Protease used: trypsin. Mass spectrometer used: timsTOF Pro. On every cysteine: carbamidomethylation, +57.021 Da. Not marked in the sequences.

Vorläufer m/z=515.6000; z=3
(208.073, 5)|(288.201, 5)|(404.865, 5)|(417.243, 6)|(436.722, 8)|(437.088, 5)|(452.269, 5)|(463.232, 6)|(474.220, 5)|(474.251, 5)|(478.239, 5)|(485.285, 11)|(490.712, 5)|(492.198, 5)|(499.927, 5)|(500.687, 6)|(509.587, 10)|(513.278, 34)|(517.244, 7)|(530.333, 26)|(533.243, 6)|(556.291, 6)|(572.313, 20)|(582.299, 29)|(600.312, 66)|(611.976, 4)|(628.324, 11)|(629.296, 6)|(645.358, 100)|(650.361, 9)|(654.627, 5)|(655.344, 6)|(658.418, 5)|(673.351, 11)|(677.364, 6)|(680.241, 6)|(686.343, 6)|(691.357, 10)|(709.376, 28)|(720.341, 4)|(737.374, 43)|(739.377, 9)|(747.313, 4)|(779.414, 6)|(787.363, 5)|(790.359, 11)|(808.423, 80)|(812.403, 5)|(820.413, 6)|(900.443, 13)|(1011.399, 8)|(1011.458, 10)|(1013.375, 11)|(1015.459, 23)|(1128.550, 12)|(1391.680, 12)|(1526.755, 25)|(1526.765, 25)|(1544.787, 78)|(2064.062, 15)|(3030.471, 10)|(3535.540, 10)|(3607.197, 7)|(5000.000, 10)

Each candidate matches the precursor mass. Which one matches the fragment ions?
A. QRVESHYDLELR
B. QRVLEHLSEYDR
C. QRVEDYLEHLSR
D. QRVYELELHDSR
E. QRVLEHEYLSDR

(A)

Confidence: very strong, 98%
Annotated peaks: y2 = 288.201; y3 = 417.243; y4 = 530.333; y5 = 645.358; y6 = 808.423; b4 = 513.278; b5 = 600.312; b6 = 737.374; b7 = 900.443; b8 = 1015.459; b9 = 1128.550; b10++ = 629.296; y5-NH3 = 628.324; b5-H2O = 582.299; b6-NH3 = 720.341; a4 = 485.285; a5 = 572.313; a6 = 709.376; parent-H2O+++ = 509.587; parent = 1544.787